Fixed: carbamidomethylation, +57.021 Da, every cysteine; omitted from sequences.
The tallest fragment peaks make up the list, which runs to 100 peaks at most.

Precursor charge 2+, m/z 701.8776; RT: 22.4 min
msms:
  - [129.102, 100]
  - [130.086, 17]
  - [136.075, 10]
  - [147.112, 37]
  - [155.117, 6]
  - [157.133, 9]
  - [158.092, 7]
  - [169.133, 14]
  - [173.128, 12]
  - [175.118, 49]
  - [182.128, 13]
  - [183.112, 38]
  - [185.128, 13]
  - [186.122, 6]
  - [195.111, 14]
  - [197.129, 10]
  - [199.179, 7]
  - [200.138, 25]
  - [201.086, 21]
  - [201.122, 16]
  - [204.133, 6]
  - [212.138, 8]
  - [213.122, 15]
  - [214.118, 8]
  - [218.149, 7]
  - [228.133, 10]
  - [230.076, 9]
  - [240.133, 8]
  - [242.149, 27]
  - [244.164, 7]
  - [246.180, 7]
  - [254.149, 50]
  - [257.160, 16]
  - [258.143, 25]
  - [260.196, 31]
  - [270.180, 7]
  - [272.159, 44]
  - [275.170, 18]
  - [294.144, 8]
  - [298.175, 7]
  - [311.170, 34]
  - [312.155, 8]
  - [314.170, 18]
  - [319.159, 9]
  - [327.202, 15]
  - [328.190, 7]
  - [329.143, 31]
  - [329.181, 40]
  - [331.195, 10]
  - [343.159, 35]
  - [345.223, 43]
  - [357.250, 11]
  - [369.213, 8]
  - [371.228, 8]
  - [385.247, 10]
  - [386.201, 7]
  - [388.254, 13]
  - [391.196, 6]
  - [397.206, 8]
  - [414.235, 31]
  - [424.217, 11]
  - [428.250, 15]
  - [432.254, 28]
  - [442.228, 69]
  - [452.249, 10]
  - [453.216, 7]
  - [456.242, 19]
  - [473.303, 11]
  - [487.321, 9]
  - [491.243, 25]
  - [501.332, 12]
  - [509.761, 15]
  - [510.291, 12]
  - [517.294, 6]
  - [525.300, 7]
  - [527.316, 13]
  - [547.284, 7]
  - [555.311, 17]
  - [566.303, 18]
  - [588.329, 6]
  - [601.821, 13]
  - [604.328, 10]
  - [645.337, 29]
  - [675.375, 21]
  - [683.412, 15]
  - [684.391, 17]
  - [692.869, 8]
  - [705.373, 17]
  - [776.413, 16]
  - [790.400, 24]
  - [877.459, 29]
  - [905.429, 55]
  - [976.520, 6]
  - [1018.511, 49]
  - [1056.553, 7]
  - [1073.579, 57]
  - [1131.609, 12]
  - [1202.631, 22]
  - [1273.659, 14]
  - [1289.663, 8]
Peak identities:
* 175.118 = y1 +R
* 432.254 = y3 +KE
* 547.284 = y4 +D
* 675.375 = y5 +K
* 790.400 = y6 +D
* 905.429 = y7 +D
* 453.216 = y7 2+
* 1018.511 = y8 +L
* 509.761 = y8 2+
* 1131.609 = y9 +L
* 566.303 = y9 2+
* 1202.631 = y10 +A
* 601.821 = y10 2+
* 1289.663 = y11 +S
* 645.337 = y11 2+
* 201.122 = b2 +IS
* 272.159 = b3 +A
* 385.247 = b4 +L
* 158.092 = y1-NH3
* 183.112 = b2-H2O
* 254.149 = b3-H2O
* 173.128 = a2
* 244.164 = a3
* 357.250 = a4
* 692.869 = p-H2O 2+
Top candidate: ISALLDDKDKER
Estimated probability: 0.99
Molecular formula: C59H103N17O22
Calculated mass: 1401.7464 Da
Precursor error: -4.1 ppm
Cleavages seen: 10 of 11
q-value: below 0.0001
Protein: Protein phosphatase 1 regulatory subunit 12B (Ppp1r12b, Q8BG95)
Location: 476-487
Species: Mus musculus

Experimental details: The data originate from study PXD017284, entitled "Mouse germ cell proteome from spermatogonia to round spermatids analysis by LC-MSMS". The sample was prepared from Mus musculus. Experimental condition: material: male germ cells; fraction: fraction 1. The peptides come from proteins digested with trypsin. Peptides were fragmented with HCD and the spectra were recorded on Q Exactive HF.